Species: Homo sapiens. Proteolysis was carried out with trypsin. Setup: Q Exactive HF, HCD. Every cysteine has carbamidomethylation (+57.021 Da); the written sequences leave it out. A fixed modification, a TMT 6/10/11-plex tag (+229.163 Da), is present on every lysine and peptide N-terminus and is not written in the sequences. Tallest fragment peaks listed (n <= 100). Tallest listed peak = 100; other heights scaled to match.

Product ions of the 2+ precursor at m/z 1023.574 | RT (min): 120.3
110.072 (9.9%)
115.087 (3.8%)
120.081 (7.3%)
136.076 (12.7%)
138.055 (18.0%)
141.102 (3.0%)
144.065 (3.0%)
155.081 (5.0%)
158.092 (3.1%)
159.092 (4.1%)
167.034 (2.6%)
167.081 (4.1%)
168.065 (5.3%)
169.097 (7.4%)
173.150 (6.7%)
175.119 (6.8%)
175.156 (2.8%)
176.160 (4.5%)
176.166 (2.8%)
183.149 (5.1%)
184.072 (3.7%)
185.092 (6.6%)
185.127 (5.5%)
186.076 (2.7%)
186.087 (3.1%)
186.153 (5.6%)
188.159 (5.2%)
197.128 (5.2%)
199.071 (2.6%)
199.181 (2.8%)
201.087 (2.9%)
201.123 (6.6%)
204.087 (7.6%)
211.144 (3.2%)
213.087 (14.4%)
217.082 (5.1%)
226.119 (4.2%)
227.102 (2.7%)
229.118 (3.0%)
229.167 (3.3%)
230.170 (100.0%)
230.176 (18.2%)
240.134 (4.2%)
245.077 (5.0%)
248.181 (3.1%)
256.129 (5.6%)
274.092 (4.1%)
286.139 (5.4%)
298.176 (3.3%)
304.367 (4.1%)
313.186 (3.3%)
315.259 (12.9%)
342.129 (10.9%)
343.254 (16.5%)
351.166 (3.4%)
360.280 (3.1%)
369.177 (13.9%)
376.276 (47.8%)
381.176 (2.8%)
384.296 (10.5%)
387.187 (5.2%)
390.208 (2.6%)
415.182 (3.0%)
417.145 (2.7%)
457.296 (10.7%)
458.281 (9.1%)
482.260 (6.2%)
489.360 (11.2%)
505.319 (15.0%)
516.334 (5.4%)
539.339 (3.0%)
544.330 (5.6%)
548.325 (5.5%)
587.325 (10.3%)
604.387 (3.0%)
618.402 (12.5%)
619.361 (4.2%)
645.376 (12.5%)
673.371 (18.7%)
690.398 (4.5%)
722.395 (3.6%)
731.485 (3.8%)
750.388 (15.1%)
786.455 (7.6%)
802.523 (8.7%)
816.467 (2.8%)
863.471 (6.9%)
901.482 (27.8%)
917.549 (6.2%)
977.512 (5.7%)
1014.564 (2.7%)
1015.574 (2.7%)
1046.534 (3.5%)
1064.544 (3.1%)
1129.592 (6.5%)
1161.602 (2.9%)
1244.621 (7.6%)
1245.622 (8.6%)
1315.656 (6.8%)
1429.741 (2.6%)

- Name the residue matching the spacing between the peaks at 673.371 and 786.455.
  Measured gap 113.084 versus residue mass 113.084: a match to leucine or isoleucine (L/I).

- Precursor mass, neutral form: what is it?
  Take the m/z, subtract 1.00728, multiply what remains by 2, and you get 2045.133 Da.

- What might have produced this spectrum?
  - LNSELDLDDAILEK | 99%

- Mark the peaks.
  230.170  whole tag
376.276  y1
901.482  b6
673.371  b4
343.254  b1
505.319  y2
315.259  a1
618.402  y3
645.376  a4
457.296  b2
802.523  y5
1245.622  b9 iso1
786.455  b5
1244.621  b9
1315.656  b10
1129.592  b8
917.549  y6
544.330  b3
516.334  a3
731.485  y4
415.182  int. LDDA
1015.574  b7 iso1
1014.564  b7

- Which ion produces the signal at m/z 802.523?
  m/z 802.523, ion y5, the last 5 residues (AILEK), charge 1+.

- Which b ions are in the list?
  b1, b2, b3, b4, b5, b6, b7, b8, b9 and b10.

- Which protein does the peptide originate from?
  Required for meiotic nuclear division protein 1 homolog (RMND1, Q9NWS8), residues 289 to 302.

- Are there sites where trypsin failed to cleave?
  No site was missed.